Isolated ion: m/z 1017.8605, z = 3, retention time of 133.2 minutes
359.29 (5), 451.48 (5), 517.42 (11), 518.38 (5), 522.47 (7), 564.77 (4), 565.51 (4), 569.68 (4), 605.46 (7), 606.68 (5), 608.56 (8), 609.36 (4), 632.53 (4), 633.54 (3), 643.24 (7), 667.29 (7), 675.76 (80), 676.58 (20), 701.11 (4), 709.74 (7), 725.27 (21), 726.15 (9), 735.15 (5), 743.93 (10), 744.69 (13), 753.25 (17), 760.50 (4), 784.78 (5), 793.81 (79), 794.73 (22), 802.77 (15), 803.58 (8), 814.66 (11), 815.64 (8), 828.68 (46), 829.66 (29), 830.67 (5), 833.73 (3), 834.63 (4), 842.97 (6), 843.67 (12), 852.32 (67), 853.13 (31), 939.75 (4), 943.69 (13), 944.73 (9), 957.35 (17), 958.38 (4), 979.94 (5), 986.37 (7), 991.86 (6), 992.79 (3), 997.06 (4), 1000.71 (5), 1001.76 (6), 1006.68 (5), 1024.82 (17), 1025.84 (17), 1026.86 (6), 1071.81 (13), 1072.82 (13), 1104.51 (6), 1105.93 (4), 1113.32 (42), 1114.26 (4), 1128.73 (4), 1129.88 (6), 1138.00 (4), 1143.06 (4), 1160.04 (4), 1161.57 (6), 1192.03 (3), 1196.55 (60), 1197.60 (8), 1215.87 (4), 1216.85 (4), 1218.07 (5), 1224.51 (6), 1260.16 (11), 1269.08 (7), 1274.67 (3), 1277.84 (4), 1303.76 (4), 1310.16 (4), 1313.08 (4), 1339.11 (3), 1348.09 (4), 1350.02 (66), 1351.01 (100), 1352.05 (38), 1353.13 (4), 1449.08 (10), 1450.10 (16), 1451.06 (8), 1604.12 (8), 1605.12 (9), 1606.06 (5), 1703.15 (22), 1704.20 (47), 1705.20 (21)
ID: [+304.2071]-SQFFEQGSSDSVVPDLPVPTISAPSR
Confidence: 99%
Modified residues: a TMTpro tag on the N-terminus | Molecular formula: C129[13C]7H212N32[15N]2O45 | Theoretical neutral mass: 3050.5521 Da | Bond coverage: 12 of 25 | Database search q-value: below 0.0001 | Source protein: LIM domain only protein 7 (LMO7, Q8WWI1) | Position in protein: 1197-1222 | Organism: Homo sapiens | Observed mass: 3050.560 Da | Order taken from the database: S1-F4, S9-S11, P14-D15, P17-V18, P19-I21, S22-R26
Interpreted peaks: [(517.42, "y5"), (518.38, "y5 isotope"), (675.76, "y13++"), (725.27, "y14++"), (753.25, "b11++"), (802.77, "b12++"), (814.66, "b4"), (828.68, "y8"), (829.66, "y8 isotope"), (852.32, "b13++"), (943.69, "b5"), (944.73, "b5 isotope"), (1024.82, "y10"), (1071.81, "b6"), (1128.73, "b7"), (1138.00, "y11"), (1215.87, "b8"), (1350.02, "y13"), (1449.08, "y14"), (1604.12, "b12"), (1605.12, "b12 isotope"), (1703.15, "b13")]

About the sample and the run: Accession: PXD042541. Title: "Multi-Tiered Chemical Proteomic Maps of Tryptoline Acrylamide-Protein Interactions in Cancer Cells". The specimen is from Homo sapiens. Experimental condition: strain: Ramos; material: cells. The proteins were cleaved with trypsin. Acquired with CID fragmentation. MS2 resolution: low (0.5 m/z tolerance).